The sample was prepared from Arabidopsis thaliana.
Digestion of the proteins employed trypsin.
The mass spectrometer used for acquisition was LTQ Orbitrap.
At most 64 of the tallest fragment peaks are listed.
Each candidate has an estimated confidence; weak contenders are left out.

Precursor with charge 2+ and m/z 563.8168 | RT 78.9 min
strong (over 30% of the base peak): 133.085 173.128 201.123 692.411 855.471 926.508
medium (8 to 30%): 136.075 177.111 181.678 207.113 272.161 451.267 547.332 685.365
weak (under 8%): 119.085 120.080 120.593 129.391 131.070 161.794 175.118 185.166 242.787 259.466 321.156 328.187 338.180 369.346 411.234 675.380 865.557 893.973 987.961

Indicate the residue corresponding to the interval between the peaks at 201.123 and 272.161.
The step is 71.038; alanine (A) has residue mass 71.037 and matches it.

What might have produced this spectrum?
SLAYQIIYR
P(correct): 0.99

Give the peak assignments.
- 175.118: y1
- 338.180: y2
- 451.267: y3
- 692.411: y5
- 855.471: y6
- 926.508: y7
- 201.123: b2
- 272.161: b3
- 321.156: y2-NH3
- 547.332: y4-NH3
- 675.380: y5-NH3
- 173.128: a2
- 136.075: imm(Y)

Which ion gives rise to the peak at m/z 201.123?
The ion at m/z 201.123 is b2, corresponding to the first 2 residues (SL), charge 1+.

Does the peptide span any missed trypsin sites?
No missed cleavages.